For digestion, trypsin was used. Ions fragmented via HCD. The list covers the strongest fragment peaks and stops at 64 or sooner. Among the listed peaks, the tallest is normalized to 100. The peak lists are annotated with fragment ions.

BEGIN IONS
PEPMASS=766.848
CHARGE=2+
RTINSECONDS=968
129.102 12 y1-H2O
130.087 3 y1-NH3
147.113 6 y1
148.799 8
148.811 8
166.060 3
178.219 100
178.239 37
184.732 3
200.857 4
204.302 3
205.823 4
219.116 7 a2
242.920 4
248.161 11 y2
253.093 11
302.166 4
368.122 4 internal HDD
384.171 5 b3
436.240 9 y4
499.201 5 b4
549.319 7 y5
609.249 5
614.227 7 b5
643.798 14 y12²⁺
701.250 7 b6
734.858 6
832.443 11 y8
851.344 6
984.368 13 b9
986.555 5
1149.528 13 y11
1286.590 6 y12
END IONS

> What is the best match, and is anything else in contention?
{"M(+15.99)VHDDSPGEISTTK": 0.99}

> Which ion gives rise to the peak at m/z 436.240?
m/z 436.240: y4, the last 4 residues (STTK), charge 1+.

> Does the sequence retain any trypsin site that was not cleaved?
None present.

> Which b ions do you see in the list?
b3, b4, b5, b6 and b9.